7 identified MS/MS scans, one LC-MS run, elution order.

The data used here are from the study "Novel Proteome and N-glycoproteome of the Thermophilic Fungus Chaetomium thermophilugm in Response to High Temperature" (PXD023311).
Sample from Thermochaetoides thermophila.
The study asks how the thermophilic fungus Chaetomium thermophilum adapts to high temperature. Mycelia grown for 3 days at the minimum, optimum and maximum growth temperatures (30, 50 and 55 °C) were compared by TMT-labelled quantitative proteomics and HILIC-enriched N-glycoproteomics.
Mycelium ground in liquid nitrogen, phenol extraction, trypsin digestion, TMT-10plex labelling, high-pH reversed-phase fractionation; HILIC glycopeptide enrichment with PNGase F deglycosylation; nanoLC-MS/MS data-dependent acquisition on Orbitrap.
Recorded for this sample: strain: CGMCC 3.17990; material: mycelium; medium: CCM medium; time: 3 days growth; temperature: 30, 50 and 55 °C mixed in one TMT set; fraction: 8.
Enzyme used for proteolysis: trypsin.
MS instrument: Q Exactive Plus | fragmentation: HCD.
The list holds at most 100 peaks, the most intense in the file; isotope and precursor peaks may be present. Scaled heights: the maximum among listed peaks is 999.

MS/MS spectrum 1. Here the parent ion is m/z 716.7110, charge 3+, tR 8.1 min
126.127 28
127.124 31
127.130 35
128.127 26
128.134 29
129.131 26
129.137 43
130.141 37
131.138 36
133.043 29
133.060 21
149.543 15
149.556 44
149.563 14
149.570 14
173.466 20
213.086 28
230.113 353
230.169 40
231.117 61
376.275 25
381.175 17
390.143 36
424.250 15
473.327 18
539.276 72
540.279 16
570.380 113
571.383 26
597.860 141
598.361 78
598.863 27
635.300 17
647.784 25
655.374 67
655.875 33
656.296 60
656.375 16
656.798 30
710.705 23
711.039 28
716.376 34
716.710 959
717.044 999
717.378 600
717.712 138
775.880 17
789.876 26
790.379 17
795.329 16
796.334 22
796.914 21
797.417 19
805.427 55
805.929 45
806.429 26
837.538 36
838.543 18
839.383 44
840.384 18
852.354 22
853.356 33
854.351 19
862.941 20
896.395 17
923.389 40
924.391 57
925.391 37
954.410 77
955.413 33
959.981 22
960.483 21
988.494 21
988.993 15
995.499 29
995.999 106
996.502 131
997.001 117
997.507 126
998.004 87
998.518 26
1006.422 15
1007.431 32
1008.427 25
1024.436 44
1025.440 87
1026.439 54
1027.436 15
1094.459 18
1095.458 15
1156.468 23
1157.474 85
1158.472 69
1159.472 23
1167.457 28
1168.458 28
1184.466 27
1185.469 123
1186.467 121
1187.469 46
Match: (tmt)-GHDQGDDGSGRPAVPPK(tmt) (confidence 99%)
Assignments: 126.13 is reporter ion; 127.12 is reporter ion; 127.13 is reporter ion; 128.13 is reporter ion; 128.13 is reporter ion; 129.13 is reporter ion; 129.14 is reporter ion; 130.14 is reporter ion; 131.14 is reporter ion; 230.17 is whole tag; 376.28 is y1; 424.25 is b2; 473.33 is y2; 539.28 is b3; 540.28 is b3 13C; 570.38 is y3; 571.38 is y3 13C; 597.86 is y10 2+; 598.36 is y10 2+ 13C; 598.86 is y10 2+ 13C2; 647.78 is b11-NH3 2+; 655.37 is y11 2+; 655.88 is y11 2+ 13C; 656.30 is b11 2+; 656.38 is y11 2+ 13C2; 656.80 is b11 2+ 13C; 710.71 is prec-H2O 3+; 711.04 is prec-H2O 3+ 13C; 716.71 is prec 3+; 717.04 is prec 3+ 13C; 717.38 is prec 3+ 13C2; 717.71 is prec 3+ 13C3; 789.88 is b14 2+; 790.38 is b14 2+ 13C; 796.91 is y14-NH3 2+; 797.42 is y14-NH3 2+ 13C; 805.43 is y14 2+; 805.93 is y14 2+ 13C; 806.43 is y14 2+ 13C2; 837.54 is y6; 838.54 is y6 13C; 839.38 is b6; 840.38 is b6 13C; 862.94 is y15 2+; 954.41 is b7; 955.41 is b7 13C

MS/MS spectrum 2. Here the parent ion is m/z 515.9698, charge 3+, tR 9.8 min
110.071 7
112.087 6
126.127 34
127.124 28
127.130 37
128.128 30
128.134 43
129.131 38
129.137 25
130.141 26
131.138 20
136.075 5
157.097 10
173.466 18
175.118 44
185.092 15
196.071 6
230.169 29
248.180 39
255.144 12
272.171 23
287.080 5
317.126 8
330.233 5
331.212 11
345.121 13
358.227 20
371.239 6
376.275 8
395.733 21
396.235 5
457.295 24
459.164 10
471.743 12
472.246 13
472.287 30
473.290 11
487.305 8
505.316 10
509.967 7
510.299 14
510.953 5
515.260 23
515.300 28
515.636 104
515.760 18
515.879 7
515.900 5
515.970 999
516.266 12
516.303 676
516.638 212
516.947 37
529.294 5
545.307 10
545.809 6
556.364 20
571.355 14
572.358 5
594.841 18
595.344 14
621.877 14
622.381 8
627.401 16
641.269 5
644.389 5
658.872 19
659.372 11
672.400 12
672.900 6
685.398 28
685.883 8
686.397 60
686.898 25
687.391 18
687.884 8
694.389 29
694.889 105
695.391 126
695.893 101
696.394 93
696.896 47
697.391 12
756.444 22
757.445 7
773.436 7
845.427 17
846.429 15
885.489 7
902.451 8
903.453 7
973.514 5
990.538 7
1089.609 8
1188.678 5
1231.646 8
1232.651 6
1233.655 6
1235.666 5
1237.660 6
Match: (tmt)-QVVAEEK(tmt)ER (confidence 99%)
Assignments: 112.09 is imm. R-NH3; 126.13 is reporter ion; 127.12 is reporter ion; 127.13 is reporter ion; 128.13 is reporter ion; 128.13 is reporter ion; 129.13 is reporter ion; 129.14 is reporter ion; 130.14 is reporter ion; 131.14 is reporter ion; 175.12 is y1; 230.17 is whole tag; 330.23 is a1; 331.21 is y3 2+; 358.23 is b1; 395.73 is y4 2+; 396.24 is y4 2+ 13C; 457.30 is b2; 509.97 is prec-H2O 3+; 510.30 is prec-NH3 3+; 515.97 is prec 3+; 516.30 is prec 3+ 13C; 516.64 is prec 3+ 13C2; 545.31 is y7 2+; 545.81 is y7 2+ 13C; 556.36 is b3; 594.84 is y8 2+; 595.34 is y8 2+ 13C; 621.88 is b7 2+; 622.38 is b7 2+ 13C; 627.40 is b4; 644.39 is y3-NH3; 686.40 is b8 2+; 686.90 is b8 2+ 13C; 756.44 is b5; 757.45 is b5 13C; 773.44 is y4-NH3; 885.49 is b6; 973.51 is y6-NH3; 990.54 is y6; 1089.61 is y7; 1188.68 is y8

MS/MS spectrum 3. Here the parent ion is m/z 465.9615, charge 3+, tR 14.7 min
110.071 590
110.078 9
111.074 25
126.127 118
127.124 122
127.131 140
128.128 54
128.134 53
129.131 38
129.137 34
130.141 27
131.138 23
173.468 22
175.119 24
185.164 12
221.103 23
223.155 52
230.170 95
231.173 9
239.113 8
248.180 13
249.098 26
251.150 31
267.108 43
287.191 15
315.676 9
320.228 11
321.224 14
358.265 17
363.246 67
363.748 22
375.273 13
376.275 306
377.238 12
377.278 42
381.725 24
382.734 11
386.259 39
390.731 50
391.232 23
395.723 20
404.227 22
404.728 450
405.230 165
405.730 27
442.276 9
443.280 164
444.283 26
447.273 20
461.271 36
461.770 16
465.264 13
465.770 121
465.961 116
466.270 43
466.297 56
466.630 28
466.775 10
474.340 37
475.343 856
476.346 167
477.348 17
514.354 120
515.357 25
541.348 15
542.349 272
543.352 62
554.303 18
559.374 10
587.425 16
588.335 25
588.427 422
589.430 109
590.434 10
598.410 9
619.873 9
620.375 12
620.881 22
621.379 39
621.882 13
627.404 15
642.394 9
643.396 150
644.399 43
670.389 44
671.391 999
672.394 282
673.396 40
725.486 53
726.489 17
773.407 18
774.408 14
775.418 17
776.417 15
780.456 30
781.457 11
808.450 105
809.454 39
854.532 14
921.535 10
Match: (tmt)-GVGVEHIVK(tmt) (confidence 99%)
Assignments: 110.07 is imm. H; 111.07 is imm. H 13C; 126.13 is reporter ion; 127.12 is reporter ion; 127.13 is reporter ion; 128.13 is reporter ion; 128.13 is reporter ion; 129.13 is reporter ion; 129.14 is reporter ion; 130.14 is reporter ion; 131.14 is reporter ion; 223.16 is internal-HI-CO; 230.17 is whole tag; 231.17 is whole tag 13C; 239.11 is internal-EH-CO; 249.10 is internal-EH-H2O; 251.15 is internal-HI; 267.11 is internal-EH; 287.19 is b1; 358.27 is a2; 363.25 is y4 2+; 363.75 is y4 2+ 13C; 376.28 is y1; 377.28 is y1 13C; 386.26 is b2; 395.72 is b6-H2O 2+; 404.73 is b6 2+; 405.23 is b6 2+ 13C; 405.73 is b6 2+ 13C2; 443.28 is b3; 444.28 is b3 13C; 461.27 is b7 2+; 461.77 is b7 2+ 13C; 465.96 is prec 3+; 466.30 is prec 3+ 13C; 466.63 is prec 3+ 13C2; 475.34 is y2; 476.35 is y2 13C; 477.35 is y2 13C2; 514.35 is a4; 515.36 is a4 13C; 542.35 is b4; 543.35 is b4 13C; 588.43 is y3; 589.43 is y3 13C; 590.43 is y3 13C2; 643.40 is a5; 644.40 is a5 13C; 671.39 is b5; 672.39 is b5 13C; 673.40 is b5 13C2; 725.49 is y4; 726.49 is y4 13C; 780.46 is a6; 781.46 is a6 13C; 808.45 is b6; 809.45 is b6 13C; 854.53 is y5; 921.54 is b7

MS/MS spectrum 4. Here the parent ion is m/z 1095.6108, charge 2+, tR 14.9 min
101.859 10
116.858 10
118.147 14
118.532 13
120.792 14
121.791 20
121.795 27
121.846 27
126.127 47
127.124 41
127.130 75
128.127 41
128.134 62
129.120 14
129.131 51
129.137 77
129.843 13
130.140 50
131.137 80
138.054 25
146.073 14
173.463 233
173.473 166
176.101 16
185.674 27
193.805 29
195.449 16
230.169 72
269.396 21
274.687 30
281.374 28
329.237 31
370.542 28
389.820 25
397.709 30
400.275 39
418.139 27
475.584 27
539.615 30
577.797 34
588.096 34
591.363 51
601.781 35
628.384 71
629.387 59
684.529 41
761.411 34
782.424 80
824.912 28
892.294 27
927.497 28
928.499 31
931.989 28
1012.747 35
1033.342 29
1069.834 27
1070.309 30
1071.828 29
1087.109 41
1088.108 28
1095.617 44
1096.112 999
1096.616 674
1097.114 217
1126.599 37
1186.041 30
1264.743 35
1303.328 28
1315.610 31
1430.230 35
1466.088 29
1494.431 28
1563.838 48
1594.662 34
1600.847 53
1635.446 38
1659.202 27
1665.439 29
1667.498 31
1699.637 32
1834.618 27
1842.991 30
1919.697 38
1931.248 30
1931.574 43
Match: (tmt)-VAIDSPDK(tmt)AEDNTK(tmt) (confidence 90%)
Assignments: 126.13 is reporter ion; 127.12 is reporter ion; 127.13 is reporter ion; 128.13 is reporter ion; 128.13 is reporter ion; 129.13 is reporter ion; 129.14 is reporter ion; 130.14 is reporter ion; 131.14 is reporter ion; 230.17 is whole tag; 329.24 is b1; 400.28 is b2; 591.36 is y3; 628.38 is b4; 629.39 is b4 13C; 927.50 is b7; 928.50 is b7 13C; 1087.11 is prec-NH3 2+; 1095.62 is prec 2+

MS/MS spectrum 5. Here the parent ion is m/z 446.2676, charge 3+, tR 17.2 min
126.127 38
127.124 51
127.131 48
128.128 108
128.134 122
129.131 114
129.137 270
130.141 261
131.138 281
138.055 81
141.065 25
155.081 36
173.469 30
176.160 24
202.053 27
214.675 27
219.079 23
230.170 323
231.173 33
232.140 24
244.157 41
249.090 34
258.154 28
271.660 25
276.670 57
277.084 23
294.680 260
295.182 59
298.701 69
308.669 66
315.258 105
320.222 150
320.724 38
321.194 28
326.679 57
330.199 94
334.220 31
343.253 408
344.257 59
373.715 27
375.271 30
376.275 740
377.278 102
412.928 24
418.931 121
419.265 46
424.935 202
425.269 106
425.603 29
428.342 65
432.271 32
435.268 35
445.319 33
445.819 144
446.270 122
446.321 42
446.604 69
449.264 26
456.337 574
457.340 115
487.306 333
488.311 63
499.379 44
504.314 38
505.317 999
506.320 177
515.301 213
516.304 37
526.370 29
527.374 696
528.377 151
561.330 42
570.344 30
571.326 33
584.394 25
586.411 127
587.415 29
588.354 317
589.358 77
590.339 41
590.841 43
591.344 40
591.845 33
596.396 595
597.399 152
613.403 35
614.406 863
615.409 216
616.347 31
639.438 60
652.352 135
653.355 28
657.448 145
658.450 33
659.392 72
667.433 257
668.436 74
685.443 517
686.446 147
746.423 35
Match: (tmt)-LIASAM(ox)EK(tmt) (confidence 99%)
Assignments: 126.13 is reporter ion; 127.12 is reporter ion; 127.13 is reporter ion; 128.13 is reporter ion; 128.13 is reporter ion; 129.13 is reporter ion; 129.14 is reporter ion; 130.14 is reporter ion; 131.14 is reporter ion; 219.08 is internal-AM(ox); 230.17 is whole tag; 231.17 is whole tag 13C; 244.16 is y2-H2O 2+; 249.09 is internal-M(ox)E-CO; 277.08 is internal-M(ox)E; 294.68 is y3-CH4SO 2+; 295.18 is y3-CH4SO 2+ 13C; 315.26 is a1; 326.68 is y3 2+; 343.25 is b1; 344.26 is b1 13C; 376.28 is y1; 377.28 is y1 13C; 424.94 is prec-CH4SO 3+; 425.27 is prec-CH4SO 3+ 13C; 425.60 is prec-CH4SO 3+ 13C2; 428.34 is a2; 446.27 is prec 3+; 446.60 is prec 3+ 13C; 456.34 is b2; 457.34 is b2 13C; 487.31 is y2-H2O; 488.31 is y2-H2O 13C; 499.38 is a3; 505.32 is y2; 506.32 is y2 13C; 527.37 is b3; 528.38 is b3 13C; 586.41 is a4; 587.42 is a4 13C; 588.35 is y3-CH4SO; 589.36 is y3-CH4SO 13C; 596.40 is b4-H2O; 597.40 is b4-H2O 13C; 614.41 is b4; 615.41 is b4 13C; 652.35 is y3; 653.36 is y3 13C; 657.45 is a5; 658.45 is a5 13C; 659.39 is y4-CH4SO; 667.43 is b5-H2O; 668.44 is b5-H2O 13C; 685.44 is b5; 686.45 is b5 13C; 746.42 is y5-CH4SO

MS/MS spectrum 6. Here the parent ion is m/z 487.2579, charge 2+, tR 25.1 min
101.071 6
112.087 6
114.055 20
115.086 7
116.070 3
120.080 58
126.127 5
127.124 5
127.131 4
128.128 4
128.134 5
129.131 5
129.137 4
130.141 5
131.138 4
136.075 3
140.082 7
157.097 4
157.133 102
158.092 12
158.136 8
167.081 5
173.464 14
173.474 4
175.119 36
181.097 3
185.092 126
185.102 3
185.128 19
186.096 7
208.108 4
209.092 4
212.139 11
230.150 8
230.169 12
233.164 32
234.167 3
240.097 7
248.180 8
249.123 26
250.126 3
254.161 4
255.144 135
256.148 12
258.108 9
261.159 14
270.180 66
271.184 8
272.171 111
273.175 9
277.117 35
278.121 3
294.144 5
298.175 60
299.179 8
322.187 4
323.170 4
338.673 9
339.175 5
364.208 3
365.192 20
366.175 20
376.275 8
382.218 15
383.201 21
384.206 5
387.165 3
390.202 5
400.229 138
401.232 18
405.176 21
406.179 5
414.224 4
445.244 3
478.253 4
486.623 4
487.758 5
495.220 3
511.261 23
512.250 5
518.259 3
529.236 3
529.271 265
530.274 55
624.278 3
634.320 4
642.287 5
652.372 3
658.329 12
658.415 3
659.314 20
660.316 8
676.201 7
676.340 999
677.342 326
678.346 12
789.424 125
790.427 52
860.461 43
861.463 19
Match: (ac)-AAIFEQPR (confidence 99%)
Assignments: 101.07 is imm. Q; 112.09 is imm. R-NH3; 114.06 is b1; 120.08 is imm. F; 126.13 is reporter ion; 127.12 is reporter ion; 127.13 is reporter ion; 128.13 is reporter ion; 128.13 is reporter ion; 129.13 is reporter ion; 129.14 is reporter ion; 130.14 is reporter ion; 131.14 is reporter ion; 157.10 is a2; 157.13 is internal-AI-CO; 158.09 is y1-NH3; 158.14 is internal-AI-CO 13C; 167.08 is b2-H2O; 175.12 is y1; 185.09 is b2; 185.13 is internal-AI; 186.10 is b2 13C; 233.16 is internal-IF-CO; 234.17 is internal-IF-CO 13C; 240.10 is internal-EQ-H2O; 249.12 is internal-FE-CO; 250.13 is internal-FE-CO 13C; 254.16 is y2-H2O; 255.14 is y2-NH3; 256.15 is y2-NH3 13C; 258.11 is internal-EQ; 261.16 is internal-IF; 270.18 is a3; 271.18 is a3 13C; 272.17 is y2; 273.18 is y2 13C; 277.12 is internal-FE; 278.12 is internal-FE 13C; 298.18 is b3; 299.18 is b3 13C; 338.67 is y5 2+; 339.18 is y5 2+ 13C; 382.22 is y3-H2O; 383.20 is y3-NH3; 384.21 is y3-NH3 13C; 387.17 is internal-FEQ-H2O; 390.20 is internal-IFE; 400.23 is y3; 401.23 is y3 13C; 405.18 is internal-FEQ; 406.18 is internal-FEQ 13C; 445.24 is b4; 478.25 is prec-H2O 2+; 511.26 is y4-H2O; 512.25 is y4-NH3; 518.26 is internal-IFEQ; 529.27 is y4; 530.27 is y4 13C; 658.33 is y5-H2O; 659.31 is y5-NH3; 660.32 is y5-NH3 13C; 676.34 is y5; 677.34 is y5 13C; 678.35 is y5 13C2; 789.42 is y6; 790.43 is y6 13C; 860.46 is y7; 861.46 is y7 13C

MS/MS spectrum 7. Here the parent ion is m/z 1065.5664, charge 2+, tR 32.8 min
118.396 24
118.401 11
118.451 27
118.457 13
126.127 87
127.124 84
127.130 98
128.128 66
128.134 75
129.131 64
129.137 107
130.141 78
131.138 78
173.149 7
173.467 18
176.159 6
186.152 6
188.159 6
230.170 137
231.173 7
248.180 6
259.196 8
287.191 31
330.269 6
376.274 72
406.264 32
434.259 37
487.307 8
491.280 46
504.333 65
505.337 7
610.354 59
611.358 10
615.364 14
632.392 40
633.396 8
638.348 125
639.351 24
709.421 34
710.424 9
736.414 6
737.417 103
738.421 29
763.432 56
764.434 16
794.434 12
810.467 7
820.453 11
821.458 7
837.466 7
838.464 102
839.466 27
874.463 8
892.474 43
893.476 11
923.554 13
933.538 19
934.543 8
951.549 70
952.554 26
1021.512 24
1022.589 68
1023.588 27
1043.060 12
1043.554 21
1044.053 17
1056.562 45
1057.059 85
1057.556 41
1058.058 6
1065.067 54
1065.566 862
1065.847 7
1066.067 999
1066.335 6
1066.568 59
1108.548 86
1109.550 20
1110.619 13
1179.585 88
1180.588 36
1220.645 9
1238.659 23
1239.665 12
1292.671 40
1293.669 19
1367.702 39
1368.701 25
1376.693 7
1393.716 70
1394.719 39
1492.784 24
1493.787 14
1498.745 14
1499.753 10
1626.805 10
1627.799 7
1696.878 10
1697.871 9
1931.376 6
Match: (tmt)-GFGFVTLASEEMQQK(tmt) (confidence 99%)
Assignments: 126.13 is reporter ion; 127.12 is reporter ion; 127.13 is reporter ion; 128.13 is reporter ion; 128.13 is reporter ion; 129.13 is reporter ion; 129.14 is reporter ion; 130.14 is reporter ion; 131.14 is reporter ion; 230.17 is whole tag; 231.17 is whole tag 13C; 259.20 is a1; 287.19 is b1; 376.27 is y1; 406.26 is a2; 434.26 is b2; 487.31 is y2-NH3; 491.28 is b3; 504.33 is y2; 505.34 is y2 13C; 610.35 is a4; 611.36 is a4 13C; 615.36 is y3-NH3; 632.39 is y3; 633.40 is y3 13C; 638.35 is b4; 639.35 is b4 13C; 709.42 is a5; 710.42 is a5 13C; 737.42 is b5; 738.42 is b5 13C; 763.43 is y4; 764.43 is y4 13C; 810.47 is a6; 820.45 is b6-H2O; 821.46 is b6-H2O 13C; 838.46 is b6; 839.47 is b6 13C; 874.46 is y5-H2O; 892.47 is y5; 893.48 is y5 13C; 923.55 is a7; 933.54 is b7-H2O; 934.54 is b7-H2O 13C; 951.55 is b7; 952.55 is b7 13C; 1021.51 is y6; 1022.59 is b8; 1023.59 is b8 13C; 1056.56 is prec-H2O 2+; 1057.06 is prec-NH3 2+; 1057.56 is prec-NH3 2+ 13C; 1058.06 is prec-NH3 2+ 13C2; 1065.57 is prec 2+; 1066.07 is prec 2+ 13C; 1066.57 is prec 2+ 13C2; 1108.55 is y7; 1109.55 is y7 13C; 1179.59 is y8; 1180.59 is y8 13C; 1220.65 is b10-H2O; 1238.66 is b10; 1239.67 is b10 13C; 1292.67 is y9; 1293.67 is y9 13C; 1367.70 is b11; 1368.70 is b11 13C; 1376.69 is y10-NH3; 1393.72 is y10; 1394.72 is y10 13C; 1492.78 is y11; 1493.79 is y11 13C; 1498.75 is b12; 1499.75 is b12 13C; 1626.81 is b13; 1627.80 is b13 13C; 1696.88 is y13; 1697.87 is y13 13C